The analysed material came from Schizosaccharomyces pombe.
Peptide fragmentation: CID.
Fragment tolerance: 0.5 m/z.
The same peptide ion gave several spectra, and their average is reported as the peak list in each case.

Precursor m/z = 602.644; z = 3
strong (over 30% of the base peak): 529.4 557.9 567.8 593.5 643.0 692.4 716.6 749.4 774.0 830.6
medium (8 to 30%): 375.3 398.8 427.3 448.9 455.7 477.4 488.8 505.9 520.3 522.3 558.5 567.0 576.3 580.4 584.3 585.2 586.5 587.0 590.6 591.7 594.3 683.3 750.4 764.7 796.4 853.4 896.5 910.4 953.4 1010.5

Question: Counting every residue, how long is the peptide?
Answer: 18 residues in total.

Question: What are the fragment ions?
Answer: b11 2+ = 529.4 | y7 = 749.4 | b12 2+ = 557.9 | b17 2+ = 830.6 | b14 2+ = 643.0 | b15 2+ = 716.6 | y6 = 692.4 | b16 2+ = 774.0 | y4 = 522.3 | b13 2+ = 586.5 | b10 2+ = 455.7 | y10 2+ = 505.9 | b9 2+ = 427.3 | y7 isotope = 750.4 | b8 2+ = 398.8 | b8 = 796.4 | b7 = 683.3 | y3 = 375.3 | y10 = 1010.5 | b10 = 910.4 | b11-H2O 2+ = 520.3 | y9 = 953.4 | y8 2+ = 448.9 | b9 = 853.4 | y8 = 896.5 | y9 2+ = 477.4

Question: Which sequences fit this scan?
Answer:
#1 RPGADADIGGFGGIFDLK (prob. 0.99)

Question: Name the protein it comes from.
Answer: Bifunctional purine biosynthetic protein ADE1 (ade1, P20772), residues 465 to 482.